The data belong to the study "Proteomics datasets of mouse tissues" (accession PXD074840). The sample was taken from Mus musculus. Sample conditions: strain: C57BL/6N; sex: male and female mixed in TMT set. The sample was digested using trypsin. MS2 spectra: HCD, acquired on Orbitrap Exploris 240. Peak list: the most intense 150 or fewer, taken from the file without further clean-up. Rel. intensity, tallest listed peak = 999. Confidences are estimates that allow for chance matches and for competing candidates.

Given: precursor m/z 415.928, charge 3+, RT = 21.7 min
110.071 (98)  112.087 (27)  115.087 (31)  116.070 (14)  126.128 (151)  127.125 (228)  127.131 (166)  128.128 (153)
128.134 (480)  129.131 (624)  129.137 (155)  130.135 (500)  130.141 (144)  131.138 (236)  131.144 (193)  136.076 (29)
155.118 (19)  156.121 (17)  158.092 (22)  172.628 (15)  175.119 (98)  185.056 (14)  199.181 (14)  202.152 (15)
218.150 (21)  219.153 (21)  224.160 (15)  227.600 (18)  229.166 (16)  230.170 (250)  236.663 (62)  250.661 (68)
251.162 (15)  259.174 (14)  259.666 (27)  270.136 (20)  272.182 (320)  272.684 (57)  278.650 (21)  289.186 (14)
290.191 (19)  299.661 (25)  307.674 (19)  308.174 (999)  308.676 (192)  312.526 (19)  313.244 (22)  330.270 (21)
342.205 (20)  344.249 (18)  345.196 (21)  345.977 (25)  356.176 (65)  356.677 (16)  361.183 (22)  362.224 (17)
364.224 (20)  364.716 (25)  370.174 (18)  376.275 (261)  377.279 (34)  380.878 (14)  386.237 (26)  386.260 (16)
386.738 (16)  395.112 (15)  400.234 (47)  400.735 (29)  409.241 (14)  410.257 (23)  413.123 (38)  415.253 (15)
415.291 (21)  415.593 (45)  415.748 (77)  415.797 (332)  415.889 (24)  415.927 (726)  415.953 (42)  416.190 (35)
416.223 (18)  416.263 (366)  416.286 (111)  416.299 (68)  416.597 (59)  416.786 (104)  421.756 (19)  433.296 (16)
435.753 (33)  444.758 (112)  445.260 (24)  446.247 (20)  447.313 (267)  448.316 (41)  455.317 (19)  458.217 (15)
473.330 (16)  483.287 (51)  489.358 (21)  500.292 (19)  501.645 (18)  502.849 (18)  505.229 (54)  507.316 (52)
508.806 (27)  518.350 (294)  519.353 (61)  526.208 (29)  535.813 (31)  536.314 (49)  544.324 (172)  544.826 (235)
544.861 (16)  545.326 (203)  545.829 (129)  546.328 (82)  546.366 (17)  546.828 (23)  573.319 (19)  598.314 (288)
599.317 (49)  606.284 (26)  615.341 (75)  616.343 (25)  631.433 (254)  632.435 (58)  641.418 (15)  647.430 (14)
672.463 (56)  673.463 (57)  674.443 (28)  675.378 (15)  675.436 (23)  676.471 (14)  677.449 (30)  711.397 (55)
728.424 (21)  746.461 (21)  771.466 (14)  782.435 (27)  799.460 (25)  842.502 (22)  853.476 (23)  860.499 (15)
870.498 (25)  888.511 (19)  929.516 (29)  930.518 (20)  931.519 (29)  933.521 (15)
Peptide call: [+229.1629]-RNDIAAK[+229.1629] (0.99)
Elemental formula: C48[13C]8H98N14[15N]2O15 | Matched intensity: 62% | Bond coverage: 6 of 6 | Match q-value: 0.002 | Neutral mass: 1244.762 Da | Specificity: one end was not made by the enzyme | Stretches of unproven order: none
Ion assignments: b3^2 (308.17), p^3 (415.93), reporter (129.13), reporter (130.14), reporter (128.13), y3 (518.35), b3-NH3 (598.31), y2 (447.31), y1 (376.28), y4 (631.43), tag ion (230.17), reporter (131.14), reporter (127.13), reporter (131.14), b3^2 13C (308.68), reporter (127.13), reporter (129.14), reporter (128.13), reporter (126.13), reporter (130.14), b3 (615.34), b2^2 (250.66), y3 13C (519.35), y4 13C (632.44), b4-NH3 (711.40), b2-NH3 (483.29), b3-NH3 13C (599.32), b5^2 (400.23), y2 13C (448.32), y1 13C (377.28), b6^2 (435.75), b5^2 13C (400.74), imm(R-NH3) (112.09), b5-NH3 (782.44), b6 (870.50), b3 13C (616.34), b4^2 (364.72), b5 (799.46), b3-NH3^2 (299.66), b6-NH3 (853.48), a6 (842.50), b4 (728.42), y5 (746.46), b2^2 13C (251.16), y6 (860.50), y2^2 (224.16), a5 (771.47)